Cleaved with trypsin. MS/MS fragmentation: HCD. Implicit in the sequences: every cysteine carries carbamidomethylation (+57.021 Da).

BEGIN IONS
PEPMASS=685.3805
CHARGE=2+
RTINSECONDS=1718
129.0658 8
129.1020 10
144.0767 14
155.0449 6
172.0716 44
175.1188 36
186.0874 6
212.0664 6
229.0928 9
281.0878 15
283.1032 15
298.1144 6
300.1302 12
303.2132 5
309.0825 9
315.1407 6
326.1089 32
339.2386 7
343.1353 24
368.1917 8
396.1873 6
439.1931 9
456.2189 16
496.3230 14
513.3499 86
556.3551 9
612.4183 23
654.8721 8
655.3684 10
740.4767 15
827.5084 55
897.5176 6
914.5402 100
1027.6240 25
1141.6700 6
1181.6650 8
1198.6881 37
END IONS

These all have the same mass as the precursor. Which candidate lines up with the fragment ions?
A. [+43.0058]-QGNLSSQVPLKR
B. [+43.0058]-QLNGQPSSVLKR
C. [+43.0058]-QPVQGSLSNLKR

[+43.0058]-QGNLSSQVPLKR (A).

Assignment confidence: secure, 99%
Assignments: 144.0767 [a(1)] | 172.0716 [b(1)] | 175.1188 [y(1)] | 212.0664 [b(2)-NH3] | 229.0928 [b(2)] | 303.2132 [y(2)] | 315.1407 [a(3)] | 326.1089 [b(3)-NH3] | 339.2386 [internal-PLK] | 343.1353 [b(3)] | 439.1931 [b(4)-NH3] | 456.2189 [b(4)] | 496.3230 [y(4)-NH3] | 513.3499 [y(4)] | 612.4183 [y(5)] | 740.4767 [y(6)] | 827.5084 [y(7)] | 897.5176 [y(8)-NH3] | 914.5402 [y(8)] | 1027.6240 [y(9)] | 1141.6700 [y(10)] | 1181.6650 [y(11)-NH3] | 1198.6881 [y(11)]